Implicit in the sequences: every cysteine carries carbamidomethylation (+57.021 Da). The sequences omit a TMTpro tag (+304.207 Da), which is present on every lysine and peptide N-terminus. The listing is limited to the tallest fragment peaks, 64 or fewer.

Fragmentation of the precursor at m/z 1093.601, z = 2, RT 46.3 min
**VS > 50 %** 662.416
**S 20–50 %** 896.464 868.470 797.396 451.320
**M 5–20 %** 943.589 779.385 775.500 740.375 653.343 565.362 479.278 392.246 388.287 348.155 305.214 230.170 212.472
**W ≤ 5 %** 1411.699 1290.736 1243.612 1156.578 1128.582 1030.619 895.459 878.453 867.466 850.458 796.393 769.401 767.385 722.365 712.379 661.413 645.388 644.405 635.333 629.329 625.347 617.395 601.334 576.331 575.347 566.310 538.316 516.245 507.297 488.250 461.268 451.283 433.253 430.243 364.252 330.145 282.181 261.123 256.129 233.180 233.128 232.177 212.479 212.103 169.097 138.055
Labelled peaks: 169.097: PA internal, 212.103: PN internal, 233.128: PY-CO internal, 256.129: SPA internal, 261.123: PY internal, 282.181: PAI internal, 305.214: intact tag, 330.145: PYS-H2O internal, 348.155: PYS internal, 364.252: a1, 392.246: b1, 451.283: a2, 451.320: y1, 461.268: b2-H2O, 479.278: b2, 516.245: PYSPA internal, 538.316: a3, 565.362: y2, 566.310: b3, 625.347: a4, 629.329: PYSPAI internal, 635.333: b4-H2O, 644.405: y3-H2O, 645.388: y3-NH3, 653.343: b4, 662.416: y3, 712.379: a5, 722.365: b5-H2O, 740.375: b5, 769.401: a6, 775.500: y4, 779.385: b6-H2O, 797.396: b6, 868.470: a7, 878.453: b7-H2O, 896.464: b7, 943.589: y6, 1030.619: y7, 1128.582: a9, 1156.578: b9, 1243.612: b10, 1290.736: y9, 1411.699: b12
Candidate: SSSSSGVPYSPAIPNK
Certainty: 99%
Explained intensity: 87%
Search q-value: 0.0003

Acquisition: The sample comes from Rattus norvegicus. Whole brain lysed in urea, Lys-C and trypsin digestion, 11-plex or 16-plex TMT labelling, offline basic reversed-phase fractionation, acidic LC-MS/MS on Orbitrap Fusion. Conditions of this sample: material: whole brain. Digestion enzyme: trypsin. Run on Orbitrap Fusion, fragmented with HCD.